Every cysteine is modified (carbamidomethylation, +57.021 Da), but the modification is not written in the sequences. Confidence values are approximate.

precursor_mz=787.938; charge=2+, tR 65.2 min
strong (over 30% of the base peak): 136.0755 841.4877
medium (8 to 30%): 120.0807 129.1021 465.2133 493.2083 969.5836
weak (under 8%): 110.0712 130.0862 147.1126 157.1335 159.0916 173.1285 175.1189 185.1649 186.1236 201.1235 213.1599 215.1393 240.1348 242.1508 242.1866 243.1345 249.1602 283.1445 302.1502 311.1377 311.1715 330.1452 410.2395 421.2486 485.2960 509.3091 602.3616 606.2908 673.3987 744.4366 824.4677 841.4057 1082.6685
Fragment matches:
m/z 120.0807: imm. F
m/z 136.0755: imm. Y
m/z 175.1189: y1
m/z 240.1348: int PAA
m/z 242.1508: int AAV
m/z 242.1866: int LK
m/z 283.1445: int FY-CO
m/z 302.1502: a3
m/z 311.1377: int FY
m/z 311.1715: int PAAA
m/z 330.1452: b3
m/z 410.2395: int PAAAV
m/z 421.2486: y9²⁺
m/z 465.2133: a4
m/z 485.2960: y10²⁺
m/z 493.2083: b4
m/z 509.3091: int PAAAVV
m/z 602.3616: y6
m/z 606.2908: b5
m/z 673.3987: y7
m/z 744.4366: y8
m/z 824.4677: y9-NH3
m/z 841.4877: y9
m/z 969.5836: y10
m/z 1082.6685: y11
Plausible peptides:
* [-17.0265]-QAFYLKPAAAVVSAR [high, 99%]
Chemical formula: C74H115N19O19
Share of listed intensity explained: 85%
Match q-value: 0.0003
Residues whose order the peaks leave open: Q1-F3, A10-A14

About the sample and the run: Proteins were cut into peptides with trypsin. Mass spectrometer Orbitrap Exploris 480, fragmentation HCD.